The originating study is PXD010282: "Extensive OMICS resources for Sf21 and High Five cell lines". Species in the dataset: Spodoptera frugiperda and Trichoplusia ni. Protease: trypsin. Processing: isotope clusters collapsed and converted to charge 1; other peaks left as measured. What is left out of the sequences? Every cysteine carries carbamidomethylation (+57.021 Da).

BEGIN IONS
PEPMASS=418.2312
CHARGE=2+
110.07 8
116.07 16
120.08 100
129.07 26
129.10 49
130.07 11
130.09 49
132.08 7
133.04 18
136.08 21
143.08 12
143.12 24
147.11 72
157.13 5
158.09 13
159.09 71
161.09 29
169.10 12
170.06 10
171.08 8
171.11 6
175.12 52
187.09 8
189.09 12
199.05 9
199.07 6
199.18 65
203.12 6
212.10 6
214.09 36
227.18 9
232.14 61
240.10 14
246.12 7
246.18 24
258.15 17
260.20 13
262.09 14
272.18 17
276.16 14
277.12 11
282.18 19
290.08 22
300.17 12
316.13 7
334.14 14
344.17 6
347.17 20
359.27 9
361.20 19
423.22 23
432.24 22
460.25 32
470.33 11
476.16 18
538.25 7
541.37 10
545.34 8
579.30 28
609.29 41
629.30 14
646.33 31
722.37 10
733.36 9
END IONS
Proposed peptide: LIADFEK
Probability: 90%
Not ruled out: IIADFEK 10%
Mods: none
Chemical formula: C39H62N8O12
Monoisotopic mass: 834.4487 Da
Error: -1.0 ppm
Matched intensity: 35%
Cleavages seen: 6 of 6
Stretches of unproven order: none
Fragment assignments, taking the likeliest candidate:
120.08 imm(F)
129.10 y1-H2O
130.09 y1-NH3
147.11 y1
199.18 a2
227.18 b2
258.15 y2-H2O
276.16 y2
334.14 int ADF
423.22 y3
538.25 y4
609.29 y5
722.37 y6